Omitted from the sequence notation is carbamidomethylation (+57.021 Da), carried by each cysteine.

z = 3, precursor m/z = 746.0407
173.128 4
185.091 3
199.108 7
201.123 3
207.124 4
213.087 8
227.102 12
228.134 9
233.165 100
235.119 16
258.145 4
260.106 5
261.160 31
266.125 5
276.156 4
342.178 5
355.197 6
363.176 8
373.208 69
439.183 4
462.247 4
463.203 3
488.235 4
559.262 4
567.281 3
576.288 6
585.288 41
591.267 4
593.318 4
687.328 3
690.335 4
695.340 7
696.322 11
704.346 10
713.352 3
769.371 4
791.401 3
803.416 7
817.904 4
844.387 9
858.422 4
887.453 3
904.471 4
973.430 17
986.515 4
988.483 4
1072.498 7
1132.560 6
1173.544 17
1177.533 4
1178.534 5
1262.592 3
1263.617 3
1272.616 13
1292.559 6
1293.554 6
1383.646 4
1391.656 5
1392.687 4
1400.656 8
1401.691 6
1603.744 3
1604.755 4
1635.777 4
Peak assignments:
- y2 +EK, 276.156
- y3 +P, 373.208
- y4 +D, 488.235
- y5 +P, 585.288
- y6 +Q, 713.352
- y7 +M, 844.387
- y8 +E, 973.430
- y9 +V, 1072.498
- y10 +T, 1173.544
- y11 +V, 1272.616
- y13++ +HQ, 769.371
- y14++ +P, 817.904
- y17++ +LNN, 988.483
- b2 +FI, 261.160
- y2-H2O, 258.145
- y3-H2O, 355.197
- y5-H2O, 567.281
- y6-H2O, 695.340
- y6-NH3, 696.322
- y12-NH3, 1383.646
- a2, 233.165
- int(VT-CO), 173.128
- int(PD-CO), 185.091
- int(PE-CO), 199.108
- int(VT), 201.123
- int(PH-CO), 207.124
- int(PD), 213.087
- int(PE), 227.102
- int(LN), 228.134
- int(PH), 235.119
- int(MQ), 260.106
- int(HQ), 266.125
- int(LNN), 342.178
- int(PHQ), 363.176
- int(PDPE), 439.183
- int(PHQV), 462.247
- int(NNPH), 463.203
Best match: FILNNPHQVTVEMQPDPEK (very strong)
PTMs: none
Chemical formula: C99H154N26O31S
Monoisotopic mass: 2235.0994 Da
Precursor error: +0.4 ppm
Matched intensity: 78%
Backbone bonds with an ion: 13 of 18
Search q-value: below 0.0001
From protein: Peptidase M16C associated domain-containing protein (LOC100778773, A0A0R4J2L6)
Residues: 552-570
Organism: Glycine max
Neutral mass: 2235.100 Da

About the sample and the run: organism=Glycine max. Sample conditions: material: leaf; setting: growth chamber, vermiculite; time: 28 days after planting. Protease: trypsin. Spectra from Q Exactive HF.